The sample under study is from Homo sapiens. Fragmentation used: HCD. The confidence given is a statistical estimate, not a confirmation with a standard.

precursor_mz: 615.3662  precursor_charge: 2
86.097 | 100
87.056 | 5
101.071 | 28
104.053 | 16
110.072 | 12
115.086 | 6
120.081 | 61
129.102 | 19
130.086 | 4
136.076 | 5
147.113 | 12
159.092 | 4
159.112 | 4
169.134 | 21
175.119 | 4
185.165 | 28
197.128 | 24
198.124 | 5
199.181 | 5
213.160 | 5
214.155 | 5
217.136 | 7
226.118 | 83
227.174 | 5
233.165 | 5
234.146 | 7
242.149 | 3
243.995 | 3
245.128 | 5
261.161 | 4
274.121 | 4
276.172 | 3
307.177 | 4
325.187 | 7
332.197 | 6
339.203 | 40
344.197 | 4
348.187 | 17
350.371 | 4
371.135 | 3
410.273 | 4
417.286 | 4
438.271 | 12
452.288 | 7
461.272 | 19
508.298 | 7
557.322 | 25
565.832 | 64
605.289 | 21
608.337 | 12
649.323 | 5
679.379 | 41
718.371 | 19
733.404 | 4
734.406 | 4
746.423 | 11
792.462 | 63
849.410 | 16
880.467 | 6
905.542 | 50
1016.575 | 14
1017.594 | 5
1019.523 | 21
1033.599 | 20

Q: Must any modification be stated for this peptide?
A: No, nothing to report.

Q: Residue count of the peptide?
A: It contains 11 residues.

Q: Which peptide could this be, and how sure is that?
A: VPQIIAFLNSK
Estimated confidence: 99%

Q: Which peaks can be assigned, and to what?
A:
86.097 → Imm-L/I
87.056 → Imm-N
101.071 → Imm-Q
120.081 → Imm-F
129.102 → y(1)-18
130.086 → y(1)-17
147.113 → y(1)
169.134 → a(2)
197.128 → b(2)
198.124 → int. PQ-28
199.181 → int. II-28
214.155 → int. QI-28
226.118 → int. PQ
227.174 → int. II
233.165 → int. FL-28
234.146 → y(2)
242.149 → int. QI
261.161 → int. FL
307.177 → b(3)-18
325.187 → b(3)
332.197 → int. IAF
339.203 → int. PQI
348.187 → y(3)
410.273 → a(4)
438.271 → b(4)
452.288 → int. PQII
461.272 → y(4)
508.298 → y(9)-18^2
557.322 → y(10)-17^2
565.832 → y(10)^2
608.337 → y(5)
679.379 → y(6)
792.462 → y(7)
905.542 → y(8)
1016.575 → y(9)-17
1033.599 → y(9)

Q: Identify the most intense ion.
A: The peak at m/z 86.097 belongs to Imm-L/I, i.e. the immonium ion of leucine or isoleucine.

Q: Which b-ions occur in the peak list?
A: b2, b3 and b4.

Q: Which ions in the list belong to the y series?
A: y1, y2, y3, y4, y5, y6, y7, y8, y9 and y10.